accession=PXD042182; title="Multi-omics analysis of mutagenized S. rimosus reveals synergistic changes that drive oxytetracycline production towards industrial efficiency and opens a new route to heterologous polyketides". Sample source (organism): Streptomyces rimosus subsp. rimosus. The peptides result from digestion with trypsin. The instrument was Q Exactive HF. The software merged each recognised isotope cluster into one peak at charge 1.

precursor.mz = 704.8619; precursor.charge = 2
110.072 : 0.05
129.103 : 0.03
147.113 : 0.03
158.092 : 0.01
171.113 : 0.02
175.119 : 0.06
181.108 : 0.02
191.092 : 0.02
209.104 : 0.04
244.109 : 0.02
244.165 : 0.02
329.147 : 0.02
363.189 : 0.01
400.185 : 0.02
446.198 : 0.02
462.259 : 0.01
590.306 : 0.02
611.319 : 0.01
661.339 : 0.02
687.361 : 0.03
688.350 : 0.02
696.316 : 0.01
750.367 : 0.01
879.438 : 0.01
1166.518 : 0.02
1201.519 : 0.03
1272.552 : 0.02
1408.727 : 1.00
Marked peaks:
- Imm-H, 110.072
- y1-H2O, 129.103
- y1, 147.113
- b3, 329.147
- b4, 400.185
- y7-NH3, 879.438
- prec, 1408.727
Potential peptides:
- VDNAIQQHDQLK	0.90
Chemical formula: C59H97N19O21
Theoretical neutral mass: 1407.7106 Da
Mass error: -1.0 ppm
Intensity explained: 73%
Bonds covered: 3 of 11
Species: Streptomyces rimosus
Neutral mass: 1407.709 Da
Residues the ladder does not order: V1-N3, I5-L11